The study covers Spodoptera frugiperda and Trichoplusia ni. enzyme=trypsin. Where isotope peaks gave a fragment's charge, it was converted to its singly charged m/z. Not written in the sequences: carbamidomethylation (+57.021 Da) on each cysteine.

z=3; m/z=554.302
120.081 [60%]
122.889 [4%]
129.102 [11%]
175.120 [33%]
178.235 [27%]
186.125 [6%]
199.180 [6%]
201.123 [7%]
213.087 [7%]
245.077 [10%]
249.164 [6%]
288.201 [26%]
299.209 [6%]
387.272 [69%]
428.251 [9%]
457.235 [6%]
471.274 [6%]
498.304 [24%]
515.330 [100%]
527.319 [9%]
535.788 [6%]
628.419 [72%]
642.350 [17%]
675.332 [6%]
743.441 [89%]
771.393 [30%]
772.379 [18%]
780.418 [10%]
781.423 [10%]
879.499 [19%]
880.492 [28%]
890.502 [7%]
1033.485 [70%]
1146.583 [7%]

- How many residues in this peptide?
  Residues: 14.

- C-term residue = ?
  R, that is, arginine.

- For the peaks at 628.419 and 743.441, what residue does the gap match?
  Measured gap 115.022 versus residue mass 115.027: a match to aspartate (D).

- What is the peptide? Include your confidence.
  GKIEVDEFDLQVIR, probability 99%

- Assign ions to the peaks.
  175.120 = y(1), 288.201 = y(2), 387.272 = y(3), 515.330 = y(4), 628.419 = y(5), 743.441 = y(6), 890.502 = y(7), 186.125 = b(2), 299.209 = b(3), 428.251 = b(4), 527.319 = b(5), 642.350 = b(6), 771.393 = b(7), 1033.485 = b(9), 1146.583 = b(10), 498.304 = y(4)-NH3, 245.077 = internal DE, 120.081 = immonium F

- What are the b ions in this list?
  b2, b3, b4, b5, b6, b7, b9 and b10.

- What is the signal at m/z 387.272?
  The signal at m/z 387.272 is annotated y(3): the last 3 residues (VIR), charge 1+.